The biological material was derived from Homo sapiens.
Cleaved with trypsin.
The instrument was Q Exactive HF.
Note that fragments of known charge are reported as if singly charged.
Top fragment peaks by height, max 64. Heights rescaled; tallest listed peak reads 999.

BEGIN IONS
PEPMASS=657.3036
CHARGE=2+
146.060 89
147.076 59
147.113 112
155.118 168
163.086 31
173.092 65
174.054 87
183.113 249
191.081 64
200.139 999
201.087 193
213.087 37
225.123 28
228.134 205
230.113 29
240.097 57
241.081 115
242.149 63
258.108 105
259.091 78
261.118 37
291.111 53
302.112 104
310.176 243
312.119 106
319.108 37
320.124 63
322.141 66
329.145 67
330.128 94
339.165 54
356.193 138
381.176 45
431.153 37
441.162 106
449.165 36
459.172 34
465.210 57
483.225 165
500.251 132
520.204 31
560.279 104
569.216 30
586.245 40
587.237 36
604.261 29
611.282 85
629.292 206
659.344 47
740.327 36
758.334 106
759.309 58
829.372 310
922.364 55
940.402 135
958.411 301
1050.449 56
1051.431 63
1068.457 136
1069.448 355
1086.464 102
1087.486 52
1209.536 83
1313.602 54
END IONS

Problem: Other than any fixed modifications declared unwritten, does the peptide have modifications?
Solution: Yes, it has oxidation to kynurenine on W8.

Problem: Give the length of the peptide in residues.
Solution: 10 residues.

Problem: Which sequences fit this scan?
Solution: {"NLQEAEEW[Trp->Kynurenin]YK": "90%"}

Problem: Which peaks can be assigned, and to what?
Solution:
147.11	y1
310.18	y2
500.25	y3
629.29	y4
758.33	y5
829.37	y6
958.41	y7
1086.46	y8
228.13	b2
356.19	b3
483.23	y3-NH3
611.28	y4-H2O
740.33	y5-H2O
940.40	y7-H2O
1068.46	y8-H2O
1069.45	y8-NH3
339.17	b3-NH3
200.14	a2
1313.60	precursor
173.09	internal EA-CO
201.09	internal EA
230.11	internal QE-CO
240.10	internal QE-H2O
241.08	internal EE-H2O
242.15	internal LQ
258.11	internal QE
259.09	internal EE
302.11	internal EW[Trp->Kynurenin]-H2O
312.12	internal EAE-H2O
320.12	internal EW[Trp->Kynurenin]
329.15	internal QEA
330.13	internal EAE
431.15	internal EEW[Trp->Kynurenin]-H2O
449.17	internal EEW[Trp->Kynurenin]
459.17	internal EAEE
520.20	internal AEEW[Trp->Kynurenin]